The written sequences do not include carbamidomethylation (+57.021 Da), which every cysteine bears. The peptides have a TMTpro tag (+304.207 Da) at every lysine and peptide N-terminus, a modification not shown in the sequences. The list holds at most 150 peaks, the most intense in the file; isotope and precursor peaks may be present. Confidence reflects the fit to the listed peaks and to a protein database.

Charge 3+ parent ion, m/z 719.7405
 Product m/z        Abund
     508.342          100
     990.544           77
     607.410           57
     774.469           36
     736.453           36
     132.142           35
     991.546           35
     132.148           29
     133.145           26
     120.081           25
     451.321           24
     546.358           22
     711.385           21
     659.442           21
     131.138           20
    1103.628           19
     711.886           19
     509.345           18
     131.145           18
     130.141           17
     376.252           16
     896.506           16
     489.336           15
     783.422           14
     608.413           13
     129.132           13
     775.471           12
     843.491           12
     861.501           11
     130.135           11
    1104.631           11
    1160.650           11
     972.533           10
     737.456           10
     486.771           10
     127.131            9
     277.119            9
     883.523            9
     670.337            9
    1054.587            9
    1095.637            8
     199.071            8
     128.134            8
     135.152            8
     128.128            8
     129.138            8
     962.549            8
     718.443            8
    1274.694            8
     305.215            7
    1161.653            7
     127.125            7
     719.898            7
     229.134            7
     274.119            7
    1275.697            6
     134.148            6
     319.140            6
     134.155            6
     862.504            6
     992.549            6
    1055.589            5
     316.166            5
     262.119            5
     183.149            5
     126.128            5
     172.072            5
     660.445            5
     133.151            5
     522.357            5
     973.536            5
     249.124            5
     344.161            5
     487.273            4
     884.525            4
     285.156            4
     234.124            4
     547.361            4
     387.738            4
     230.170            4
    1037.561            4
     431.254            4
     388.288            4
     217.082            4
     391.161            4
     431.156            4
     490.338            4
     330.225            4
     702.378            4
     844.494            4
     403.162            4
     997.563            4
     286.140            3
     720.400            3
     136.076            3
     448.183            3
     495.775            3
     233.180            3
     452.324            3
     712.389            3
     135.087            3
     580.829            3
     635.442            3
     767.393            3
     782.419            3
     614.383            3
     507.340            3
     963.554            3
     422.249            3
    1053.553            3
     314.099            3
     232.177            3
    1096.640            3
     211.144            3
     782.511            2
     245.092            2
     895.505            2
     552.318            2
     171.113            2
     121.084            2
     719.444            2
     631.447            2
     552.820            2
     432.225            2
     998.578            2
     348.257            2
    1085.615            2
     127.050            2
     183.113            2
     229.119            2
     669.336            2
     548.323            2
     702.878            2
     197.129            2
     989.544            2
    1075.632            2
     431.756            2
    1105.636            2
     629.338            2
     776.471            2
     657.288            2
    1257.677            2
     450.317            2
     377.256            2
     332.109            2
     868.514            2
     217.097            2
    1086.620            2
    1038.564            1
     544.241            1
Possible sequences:
* ALGLDSEIGNFEVGK (99%)
Elemental formula: C84[13C]14H159N19[15N]4O30
Precursor error: +1.0 ppm
Backbone bonds with an ion: 14 of 14
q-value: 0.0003
From protein: Guanine deaminase (Gda, Q9R111)
Location: 379-393
Neutral mass: 2156.200 Da
Marked peaks:
- y2, 508.342
- b7, 990.544
- y3, 607.410
- b5, 774.469
- y4, 736.453
- reporter ion, 132.142
- b7 isotope, 991.546
- reporter ion, 132.148
- reporter ion, 133.145
- F immonium, 120.081
- y1, 451.321
- b3, 546.358
- b4, 659.442
- reporter ion, 131.138
- b8, 1103.628
- y2 isotope, 509.345
- reporter ion, 131.145
- reporter ion, 130.141
- b1, 376.252
- b2, 489.336
- y3 isotope, 608.413
- reporter ion, 129.132
- b5 isotope, 775.471
- b6-18, 843.491
- b6, 861.501
- reporter ion, 130.135
- b8 isotope, 1104.631
- b9, 1160.650
- b7-18, 972.533
- y4 isotope, 737.456
- reporter ion, 127.131
- internal-FE, 277.119
- y5, 883.523
- y7, 1054.587
- internal-SE-18, 199.071
- reporter ion, 128.134
- reporter ion, 135.152
- reporter ion, 128.128
- reporter ion, 129.138
- a7, 962.549
- y4-18, 718.443
- b10, 1274.694
- tag ion, 305.215
- b9 isotope, 1161.653
- reporter ion, 127.125
- b10 isotope, 1275.697
- reporter ion, 134.148
- internal-GNF, 319.140
- reporter ion, 134.155
- b6 isotope, 862.504
- b7 2nd isotope, 992.549
- y7 isotope, 1055.589
- internal-NF, 262.119
- reporter ion, 126.128
- internal-GN, 172.072
- b4 isotope, 660.445
- reporter ion, 133.151
- b7-18 isotope, 973.536
- internal-FE-28, 249.124
- y5 isotope, 884.525
- internal-IGN, 285.156
- internal-NF-28, 234.124
- b3 isotope, 547.361
- y7-17, 1037.561
- internal-SE, 217.082
- internal-NFE, 391.161
- b2 isotope, 490.338
- b6-18 isotope, 844.494
- y6, 997.563
- internal-GLD, 286.140
- internal-GNFE, 448.183
- y1 isotope, 452.324
- a7 isotope, 963.554
- internal-DSE-18, 314.099
- internal-LG, 171.113
- F immonium isotope, 121.084
- y4-18 isotope, 719.444
- a4, 631.447
- internal-IGNF, 432.225
- a1, 348.257
- b8-18, 1085.615
- internal-LD, 229.119
- a8, 1075.632
- b8 2nd isotope, 1105.636
- b5 2nd isotope, 776.471
- b10-17, 1257.677
- b1 isotope, 377.256
- internal-DSE, 332.109
- b8-18 isotope, 1086.620
- y7-17 isotope, 1038.564

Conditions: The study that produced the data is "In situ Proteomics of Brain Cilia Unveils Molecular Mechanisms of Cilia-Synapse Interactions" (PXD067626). organism=Mus musculus. Conditions of this sample: extract: streptavidin-enriched biotinylated proteins; fraction: fraction 6. Protein cleavage by trypsin. Fragmented using HCD.